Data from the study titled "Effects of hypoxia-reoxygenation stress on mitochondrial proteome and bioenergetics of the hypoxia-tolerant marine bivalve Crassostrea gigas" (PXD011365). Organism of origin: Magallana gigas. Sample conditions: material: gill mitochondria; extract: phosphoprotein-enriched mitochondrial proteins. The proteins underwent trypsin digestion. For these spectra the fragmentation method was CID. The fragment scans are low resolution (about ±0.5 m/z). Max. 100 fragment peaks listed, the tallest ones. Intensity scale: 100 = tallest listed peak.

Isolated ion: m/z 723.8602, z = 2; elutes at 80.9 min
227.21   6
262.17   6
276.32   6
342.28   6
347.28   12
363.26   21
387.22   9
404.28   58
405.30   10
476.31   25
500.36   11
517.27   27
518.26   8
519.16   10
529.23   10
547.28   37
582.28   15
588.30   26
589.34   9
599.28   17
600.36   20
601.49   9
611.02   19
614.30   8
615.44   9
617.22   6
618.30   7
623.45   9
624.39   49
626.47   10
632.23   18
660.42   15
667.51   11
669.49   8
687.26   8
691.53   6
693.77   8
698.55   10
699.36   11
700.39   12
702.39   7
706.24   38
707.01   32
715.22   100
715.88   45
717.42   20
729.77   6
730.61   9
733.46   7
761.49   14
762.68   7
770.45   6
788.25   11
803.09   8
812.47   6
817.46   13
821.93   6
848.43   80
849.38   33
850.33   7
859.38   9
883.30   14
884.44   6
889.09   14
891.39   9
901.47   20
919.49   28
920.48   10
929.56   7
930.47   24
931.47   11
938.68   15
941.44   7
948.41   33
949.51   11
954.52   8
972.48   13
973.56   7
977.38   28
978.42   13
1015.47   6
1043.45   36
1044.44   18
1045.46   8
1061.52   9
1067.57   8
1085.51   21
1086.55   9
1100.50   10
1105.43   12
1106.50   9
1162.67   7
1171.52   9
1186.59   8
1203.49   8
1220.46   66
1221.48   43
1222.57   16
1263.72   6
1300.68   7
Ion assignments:
227.21 b2
276.32 y2
342.28 b3
347.28 y3
404.28 y4
405.30 y4 13C
517.27 y5
518.26 y5 13C
582.28 b5-NH3
588.30 y6
589.34 y6 13C
599.28 b5
611.02 y11 2+
667.51 y12 2+
699.36 y7-H2O
702.39 a6
715.22 precursor-H2O 2+
717.42 y7
848.43 y8
849.38 y8 13C
859.38 b7
930.47 b8
931.47 b8 13C
977.38 y9
978.42 y9 13C
1015.47 a9
1043.45 b9
1044.44 b9 13C
1100.50 b10
1105.43 y10
1106.50 y10 13C
1171.52 b11
1203.49 y11-NH3
1220.46 y11
1221.48 y11 13C
1300.68 b12
Proposed sequence: IIDQEMEAIGAEK (confidence 99%)
Theoretical neutral mass: 1445.7072 Da
Precursor error: -0.9 ppm
Matched intensity: 48%
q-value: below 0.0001
From protein: Probable proline--tRNA ligase, mitochondrial (A0A8W8IJU0)
Residues: 102-114
Taxon: Magallana gigas
Precursor neutral mass: 1445.706 Da
Residues whose order the peaks leave open: none